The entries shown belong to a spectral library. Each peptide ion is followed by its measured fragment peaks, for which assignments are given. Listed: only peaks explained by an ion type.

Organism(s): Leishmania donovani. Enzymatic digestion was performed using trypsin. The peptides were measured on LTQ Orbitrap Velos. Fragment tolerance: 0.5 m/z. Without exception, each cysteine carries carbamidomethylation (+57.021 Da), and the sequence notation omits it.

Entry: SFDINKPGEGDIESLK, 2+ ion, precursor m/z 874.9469
350.11 11 b3
589.20 5 y5
743.31 3 y7-H2O
761.35 8 y7
774.41 3 a7
947.48 4 y9
988.51 3 b9
1026.46 6 y10-H2O
1044.43 100 y10
1160.42 9 b11
1172.53 5 y11
1286.55 9 y12
1402.59 6 b13
1602.82 4 b15
Confidence: 0.99

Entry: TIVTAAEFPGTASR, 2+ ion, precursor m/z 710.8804
215.11 5 b2
262.19 3 y2
314.15 7 b3
333.23 6 y3
397.22 5 b4-H2O
416.23 2 y4-H2O
434.27 6 y4
458.27 3 a5
468.36 23 b5-H2O or y9++
486.28 9 b5
491.26 7 y5
539.32 16 b6-H2O
557.39 9 b6
570.25 3 y6-H2O
588.27 100 y6
668.30 35 b7-H2O
735.33 73 y7
815.40 27 b8-H2O
833.46 22 b8
864.43 61 y8
930.48 4 b9
935.40 68 y9
987.44 3 b10
1006.52 17 y10
1088.63 4 b11
1107.60 23 y11
1206.55 10 y12
Confidence: 0.99

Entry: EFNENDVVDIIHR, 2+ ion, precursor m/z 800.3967
294.17 14 y2-H2O
312.19 34 y2
374.23 29 b3-NH3
425.30 50 y3
502.17 22 b4-H2O
538.39 82 y4
653.38 50 y5
731.38 18 b6-H2O
749.31 20 b6
752.47 84 y6
830.37 36 b7-H2O
848.51 21 b7
851.52 100 y7
948.59 26 y8-H2O
966.71 31 y8
1080.55 22 y9
Confidence: 0.99

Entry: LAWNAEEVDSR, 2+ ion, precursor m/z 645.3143
262.19 45 y2
303.20 51 y5++
343.15 14 a3
377.15 30 y3
459.17 16 y4-NH3
468.19 22 b4-NH3
476.22 38 y4
485.41 36 b4
605.28 26 y5
667.33 15 b6-H2O
734.36 100 y6
797.33 21 b7-NH3
805.33 63 y7
919.39 48 y8
Confidence: 0.99